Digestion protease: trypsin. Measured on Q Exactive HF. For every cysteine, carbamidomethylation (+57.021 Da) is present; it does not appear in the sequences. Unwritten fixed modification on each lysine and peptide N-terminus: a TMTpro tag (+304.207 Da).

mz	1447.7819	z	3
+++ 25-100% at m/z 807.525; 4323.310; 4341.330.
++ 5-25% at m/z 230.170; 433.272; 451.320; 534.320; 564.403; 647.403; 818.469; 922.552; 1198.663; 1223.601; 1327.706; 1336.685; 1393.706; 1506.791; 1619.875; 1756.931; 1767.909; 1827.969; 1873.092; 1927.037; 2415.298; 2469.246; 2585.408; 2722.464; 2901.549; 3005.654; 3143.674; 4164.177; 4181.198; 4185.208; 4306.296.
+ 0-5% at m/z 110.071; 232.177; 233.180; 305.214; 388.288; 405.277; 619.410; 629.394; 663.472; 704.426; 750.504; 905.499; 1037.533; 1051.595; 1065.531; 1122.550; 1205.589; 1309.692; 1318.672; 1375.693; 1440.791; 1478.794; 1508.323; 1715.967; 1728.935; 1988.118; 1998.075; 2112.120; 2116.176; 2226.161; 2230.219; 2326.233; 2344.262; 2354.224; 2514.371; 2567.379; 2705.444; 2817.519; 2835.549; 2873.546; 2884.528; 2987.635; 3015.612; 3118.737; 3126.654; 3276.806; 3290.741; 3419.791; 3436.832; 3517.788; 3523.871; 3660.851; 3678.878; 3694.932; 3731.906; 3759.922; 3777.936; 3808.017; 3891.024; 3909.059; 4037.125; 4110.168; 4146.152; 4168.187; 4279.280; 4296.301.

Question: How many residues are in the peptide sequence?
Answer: It has 32 residues.

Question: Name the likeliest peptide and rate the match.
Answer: QTIGNSCGTIGLIHAVANNQDKLEFEDGSVLK [99%]

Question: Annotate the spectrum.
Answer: 451.320 is y1 | 564.403 is y2 | 663.472 is y3 | 750.504 is y4 | 807.525 is y5 | 922.552 is y6 | 1051.595 is y7 | 1198.663 is y8 | 1327.706 is y9 | 1440.791 is y10 | 1873.092 is y11 | 1988.118 is y12 | 2116.176 is y13 | 2230.219 is y14 | 2344.262 is y15 | 2415.298 is y16 | 2514.371 is y17 | 2585.408 is y18 | 2722.464 is y19 | 2835.549 is y20 | 3005.654 is y22 | 3118.737 is y23 | 3276.806 is y25 | 3436.832 is y26 | 3523.871 is y27 | 3694.932 is y29 | 3808.017 is y30 | 3909.059 is y31 | 433.272 is b1 | 534.320 is b2 | 647.403 is b3 | 704.426 is b4 | 818.469 is b5 | 905.499 is b6 | 1065.531 is b7 | 1122.550 is b8 | 1223.601 is b9 | 1336.685 is b10 | 1393.706 is b11 | 1506.791 is b12 | 1619.875 is b13 | 1756.931 is b14 | 1827.969 is b15 | 1927.037 is b16 | 1998.075 is b17 | 2112.120 is b18 | 2226.161 is b19 | 2354.224 is b20 | 2469.246 is b21 | 2901.549 is b22 | 3143.674 is b24 | 3290.741 is b25 | 3419.791 is b26 | 1767.909 is b27^2 | 3678.878 is b29 | 3777.936 is b30 | 3891.024 is b31 | 1309.692 is y9-18 | 2326.233 is y15-18 | 2567.379 is y18-18 | 2705.444 is y19-17 | 2817.519 is y20-18 | 2987.635 is y22-18 | 629.394 is b3-18 | 1205.589 is b9-18 | 1318.672 is b10-18 | 1375.693 is b11-18 | 2884.528 is b22-17 | 3126.654 is b24-17 | 3517.788 is b27-17 | 3660.851 is b29-18 | 3759.922 is b30-18 | 405.277 is a1 | 619.410 is a3 | 1037.533 is a7 | 1478.794 is a12 | 1728.935 is a14 | 2873.546 is a22 | 4341.330 is parent | 110.071 is imm H | 305.214 is whole tag

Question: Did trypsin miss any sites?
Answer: Missed sites: 1, after K22.